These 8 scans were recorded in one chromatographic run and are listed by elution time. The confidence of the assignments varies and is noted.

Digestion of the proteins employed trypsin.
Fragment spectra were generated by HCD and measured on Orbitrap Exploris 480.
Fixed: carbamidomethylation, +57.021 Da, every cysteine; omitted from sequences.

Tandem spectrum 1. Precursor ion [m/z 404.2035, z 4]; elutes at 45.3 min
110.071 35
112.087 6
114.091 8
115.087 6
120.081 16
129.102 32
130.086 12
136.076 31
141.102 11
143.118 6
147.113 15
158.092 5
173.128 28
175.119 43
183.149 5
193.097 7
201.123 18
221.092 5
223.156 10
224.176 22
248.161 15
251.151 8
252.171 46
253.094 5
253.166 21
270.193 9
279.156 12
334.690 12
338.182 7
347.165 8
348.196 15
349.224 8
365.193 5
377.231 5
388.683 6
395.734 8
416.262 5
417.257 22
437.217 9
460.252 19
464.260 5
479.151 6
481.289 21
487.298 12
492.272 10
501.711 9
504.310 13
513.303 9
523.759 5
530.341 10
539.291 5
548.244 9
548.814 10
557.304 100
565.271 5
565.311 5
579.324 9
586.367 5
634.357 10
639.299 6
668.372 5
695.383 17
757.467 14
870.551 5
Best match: LRPNIEDHDFETK
Confidence in the match: 99%
Mods: none
Precursor mass error: +0.2 ppm
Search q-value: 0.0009
Order taken from the database: L1-R2, P3-N4, I5-D7, D9-E11
Fragment assignments:
- y1, 147.113
- y2, 248.161
- y5, 639.299
- y6++, 388.683
- b2, 270.193
- b4, 481.289
- y1-H2O, 129.102
- y1-NH3, 130.086
- y8-H2O++, 501.711
- b2-NH3, 253.166
- b3-H2O++, 175.119
- b4-NH3, 464.260
- immonium H, 110.071
- immonium R-NH3, 112.087
- immonium F, 120.081

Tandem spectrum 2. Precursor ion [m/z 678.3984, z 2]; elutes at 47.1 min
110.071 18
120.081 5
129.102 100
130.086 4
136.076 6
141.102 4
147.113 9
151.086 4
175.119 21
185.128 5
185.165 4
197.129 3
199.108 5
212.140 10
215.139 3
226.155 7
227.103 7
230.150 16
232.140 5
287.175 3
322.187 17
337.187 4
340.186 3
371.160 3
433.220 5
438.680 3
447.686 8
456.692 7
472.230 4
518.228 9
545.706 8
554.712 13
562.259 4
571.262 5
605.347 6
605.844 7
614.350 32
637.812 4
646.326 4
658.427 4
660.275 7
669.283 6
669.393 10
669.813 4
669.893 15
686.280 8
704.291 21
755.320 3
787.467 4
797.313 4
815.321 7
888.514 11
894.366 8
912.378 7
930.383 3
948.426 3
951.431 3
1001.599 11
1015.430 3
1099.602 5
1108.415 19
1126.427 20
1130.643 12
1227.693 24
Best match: KPELTEELIRK
Confidence in the match: 99%
Mods: none
Precursor mass error: +0.2 ppm
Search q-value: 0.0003
Order taken from the database: E7-R10
Fragment assignments:
- y1, 147.113
- y5, 658.427
- y6, 787.467
- y7, 888.514
- y8, 1001.599
- y9, 1130.643
- y10, 1227.693
- y10++, 614.350
- b2, 226.155
- b10++, 605.347
- y1-H2O, 129.102
- y1-NH3, 130.086
- y10-NH3++, 605.844
- b3-H2O, 337.187
- precursor-H2O++, 669.393
- internal PEL, 340.186
- precursor-H2O++ iso1, 669.893

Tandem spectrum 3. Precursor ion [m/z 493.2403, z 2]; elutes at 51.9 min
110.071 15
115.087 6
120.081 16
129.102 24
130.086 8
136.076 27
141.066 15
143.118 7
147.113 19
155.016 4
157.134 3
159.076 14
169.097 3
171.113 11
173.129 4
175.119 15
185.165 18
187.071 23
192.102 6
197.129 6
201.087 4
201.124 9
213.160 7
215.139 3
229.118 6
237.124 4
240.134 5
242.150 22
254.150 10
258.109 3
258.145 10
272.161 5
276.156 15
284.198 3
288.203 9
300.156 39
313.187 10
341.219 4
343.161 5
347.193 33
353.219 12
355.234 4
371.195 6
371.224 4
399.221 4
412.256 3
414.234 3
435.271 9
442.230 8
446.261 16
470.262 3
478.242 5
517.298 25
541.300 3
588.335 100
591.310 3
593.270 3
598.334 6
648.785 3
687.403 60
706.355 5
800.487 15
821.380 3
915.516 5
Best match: EGSNYFLR
Confidence in the match: 99%
Mods: none
Precursor mass error: -0.5 ppm
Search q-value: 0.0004
Order taken from the database: E1-G2, S3-N4
Fragment assignments:
- y1, 175.119
- y2, 288.203
- y3, 435.271
- y4, 598.334
- b2, 187.071
- a2, 159.076
- immonium F, 120.081
- immonium Y, 136.076
Apparently also in the isolation window: ADLVAAVAEK/2 at m/z 493.78, with y1 147.113, y2 276.156, b3 300.156, y3 347.193, b4 399.221, y4 446.261, b5 470.262, y5 517.298, b6 541.300, y6 588.335, y7 687.403, y8 800.487, y9 915.516

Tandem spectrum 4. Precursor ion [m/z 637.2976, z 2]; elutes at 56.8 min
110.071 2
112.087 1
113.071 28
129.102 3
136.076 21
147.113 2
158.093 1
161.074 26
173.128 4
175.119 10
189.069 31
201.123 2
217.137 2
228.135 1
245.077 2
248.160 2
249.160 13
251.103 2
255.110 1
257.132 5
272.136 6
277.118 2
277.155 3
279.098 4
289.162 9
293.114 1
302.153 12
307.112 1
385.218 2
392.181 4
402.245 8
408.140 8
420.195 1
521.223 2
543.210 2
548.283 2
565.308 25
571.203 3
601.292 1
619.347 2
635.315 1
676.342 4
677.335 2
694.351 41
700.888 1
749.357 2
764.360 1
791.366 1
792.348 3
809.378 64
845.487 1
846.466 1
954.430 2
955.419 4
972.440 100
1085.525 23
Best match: GMIYDEYINR
Confidence in the match: 99%
Mods: none
Precursor mass error: -0.2 ppm
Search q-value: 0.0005
Order taken from the database: G1-M2
Fragment assignments:
- y1, 175.119
- y2, 289.162
- y3, 402.245
- y4, 565.308
- y5, 694.351
- y6, 809.378
- y7, 972.440
- y8, 1085.525
- b2, 189.069
- b3, 302.153
- y1-NH3, 158.093
- y2-NH3, 272.136
- y3-NH3, 385.218
- y4-NH3, 548.283
- y5-H2O, 676.342
- y6-H2O, 791.366
- y6-NH3, 792.348
- y7-H2O, 954.430
- y7-NH3, 955.419
- a2, 161.074
- internal IN, 228.135
- internal DE, 245.077
- internal IY-CO, 249.160
- internal YD-CO, 251.103
- internal IY, 277.155
- internal YD, 279.098
- internal EY, 293.114
- internal IYD, 392.181
- internal YDE, 408.140
- internal IYDE, 521.223
- internal YDEY, 571.203
- immonium R-NH3, 112.087
- immonium Y, 136.076

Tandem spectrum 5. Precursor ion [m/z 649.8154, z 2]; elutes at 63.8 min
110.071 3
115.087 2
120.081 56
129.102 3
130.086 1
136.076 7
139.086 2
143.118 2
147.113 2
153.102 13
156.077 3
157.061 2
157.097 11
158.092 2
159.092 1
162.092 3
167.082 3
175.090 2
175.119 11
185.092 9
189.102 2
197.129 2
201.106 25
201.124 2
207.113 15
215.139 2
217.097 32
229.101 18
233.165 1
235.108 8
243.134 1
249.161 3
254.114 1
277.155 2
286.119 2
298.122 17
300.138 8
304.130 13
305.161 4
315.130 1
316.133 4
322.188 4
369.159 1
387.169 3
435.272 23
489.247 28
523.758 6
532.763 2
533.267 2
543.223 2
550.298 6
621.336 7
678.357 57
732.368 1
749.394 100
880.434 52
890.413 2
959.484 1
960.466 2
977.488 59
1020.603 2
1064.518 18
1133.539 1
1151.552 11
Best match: FSSPMAGADLFR
Confidence in the match: 99%
Mods: none
Precursor mass error: +2.9 ppm
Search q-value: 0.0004
Order taken from the database: none
Fragment assignments:
- y1, 175.119
- y2, 322.188
- y3, 435.272
- y4, 550.298
- y5, 621.336
- y6, 678.357
- y7, 749.394
- y8, 880.434
- y9, 977.488
- y9++, 489.247
- y10, 1064.518
- y10++, 532.763
- y11, 1151.552
- b2, 235.108
- y1-NH3, 158.092
- y2-NH3, 305.161
- y4-NH3, 533.267
- y7-NH3, 732.368
- y9-H2O, 959.484
- y9-NH3, 960.466
- y10-H2O++, 523.758
- y11-H2O, 1133.539
- b2-H2O, 217.097
- b3-H2O, 304.130
- a2, 207.113
- internal SP-CO, 157.097
- internal SP-H2O, 167.082
- internal SP, 185.092
- internal PM-CO, 201.106
- internal PM, 229.101
- internal SPM-H2O, 298.122
- internal PMA, 300.138
- internal AGAD, 315.130
- internal SPM, 316.133
- internal SPMA, 387.169
- internal PMAGAD, 543.223
- immonium F, 120.081

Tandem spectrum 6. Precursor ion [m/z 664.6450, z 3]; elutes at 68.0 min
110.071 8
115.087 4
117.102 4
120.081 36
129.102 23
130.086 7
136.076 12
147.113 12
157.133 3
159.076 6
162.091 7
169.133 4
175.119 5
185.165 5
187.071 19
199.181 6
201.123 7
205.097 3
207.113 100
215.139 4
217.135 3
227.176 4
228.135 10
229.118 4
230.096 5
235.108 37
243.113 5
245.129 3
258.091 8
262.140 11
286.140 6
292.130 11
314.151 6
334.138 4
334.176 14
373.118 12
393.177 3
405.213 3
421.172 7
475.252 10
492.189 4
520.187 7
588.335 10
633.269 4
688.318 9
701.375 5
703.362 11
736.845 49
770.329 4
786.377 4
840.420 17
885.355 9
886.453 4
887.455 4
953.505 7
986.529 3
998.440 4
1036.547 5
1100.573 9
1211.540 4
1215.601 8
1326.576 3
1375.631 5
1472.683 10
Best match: SFGEVPCDFLHDIGGVDK
Confidence in the match: 99%
Mods: only the fixed ones
Precursor mass error: +1.9 ppm
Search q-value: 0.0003
Order taken from the database: S1-F2, G14-V16
Fragment assignments:
- y1, 147.113
- y2, 262.140
- y5, 475.252
- y6, 588.335
- y7, 703.362
- y8, 840.420
- y9, 953.505
- y10, 1100.573
- y11, 1215.601
- y12, 1375.631
- y12++, 688.318
- y13, 1472.683
- y13++, 736.845
- y14++, 786.377
- b2, 235.108
- b3, 292.130
- b4, 421.172
- y1-H2O, 129.102
- y1-NH3, 130.086
- a2, 207.113
- a4, 393.177
- internal GE-CO, 159.076
- internal GE, 187.071
- internal EV-CO, 201.123
- internal FG, 205.097
- internal IGG, 228.135
- internal EV, 229.118
- internal PC-CO, 230.096
- internal PC, 258.091
- internal GEV, 286.140
- internal FGE, 334.138
- internal PCD, 373.118
- internal PCDF, 520.187
- internal PCDFL, 633.269
- internal PCDFLH, 770.329
- immonium H, 110.071
- immonium F, 120.081

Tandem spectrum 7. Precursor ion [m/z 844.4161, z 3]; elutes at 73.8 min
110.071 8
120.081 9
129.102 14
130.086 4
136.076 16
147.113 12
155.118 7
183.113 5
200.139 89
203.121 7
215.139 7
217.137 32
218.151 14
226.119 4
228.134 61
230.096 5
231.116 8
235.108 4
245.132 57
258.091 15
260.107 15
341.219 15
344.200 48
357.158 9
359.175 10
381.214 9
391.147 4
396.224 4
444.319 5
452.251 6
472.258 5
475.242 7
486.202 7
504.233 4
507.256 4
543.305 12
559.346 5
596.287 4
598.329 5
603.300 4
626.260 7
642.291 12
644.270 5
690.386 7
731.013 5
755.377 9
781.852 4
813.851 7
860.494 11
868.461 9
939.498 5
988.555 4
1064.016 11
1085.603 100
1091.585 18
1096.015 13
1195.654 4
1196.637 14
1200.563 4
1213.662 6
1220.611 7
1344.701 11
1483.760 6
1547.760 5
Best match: NIIPCVEGTPIHDIM[Oxidation]EMIAYAK
Confidence in the match: 60%
Other candidates: NIIPCVEGTPIHDIMEM[Oxidation]IAYAK [30%]
The doubt is over which residue is modified.
Fragment assignments under the best match:
- y1, 147.113
- y2, 218.151
- y3, 381.214
- y4, 452.251
- y10, 1200.563
- y13, 1547.760
- y19++, 1096.015
- y19+++, 731.013
- b2, 228.134
- b3, 341.219
- y1-H2O, 129.102
- y1-NH3, 130.086
- y13-CH4SO, 1483.760
- y19-CH4SO++, 1064.016
- a2, 200.139
- internal PCV, 357.158
- internal PCVE, 486.202
- internal PCVEGT, 644.270
- immonium H, 110.071
- immonium Y, 136.076
Apparently also in the isolation window: MLVMQPQGLMDIIAK/2 at m/z 844.45, with b2 245.132, b3 344.200, y4 444.319, b4 475.242, y5 559.346, b5 603.300, y6 690.386, y8 860.494, y9 988.555, y10 1085.603, y11 1213.662, y12 1344.701

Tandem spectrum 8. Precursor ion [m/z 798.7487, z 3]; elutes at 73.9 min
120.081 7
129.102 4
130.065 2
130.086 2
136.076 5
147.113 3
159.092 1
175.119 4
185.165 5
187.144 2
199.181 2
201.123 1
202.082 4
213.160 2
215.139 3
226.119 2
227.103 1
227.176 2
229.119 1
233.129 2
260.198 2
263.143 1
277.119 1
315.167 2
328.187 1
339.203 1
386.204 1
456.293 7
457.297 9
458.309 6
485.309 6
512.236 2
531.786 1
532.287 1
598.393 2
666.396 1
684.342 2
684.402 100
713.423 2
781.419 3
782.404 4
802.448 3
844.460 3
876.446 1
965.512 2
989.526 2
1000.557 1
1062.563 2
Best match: LLYTQEQLFEEGVMDLPQIK
Confidence in the match: 99%
Mods: none
Precursor mass error: +2.3 ppm
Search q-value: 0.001
Order taken from the database: Y3-Q7, F9-E11, G12-V13, P17-Q18
Fragment assignments:
- y1, 147.113
- y2, 260.198
- y4, 485.309
- y5, 598.393
- y6, 713.423
- y7, 844.460
- y9, 1000.557
- b2, 227.176
- b7, 876.446
- b8, 989.526
- y1-H2O, 129.102
- y1-NH3, 130.086
- a2, 199.181
- immonium F, 120.081
- immonium Y, 136.076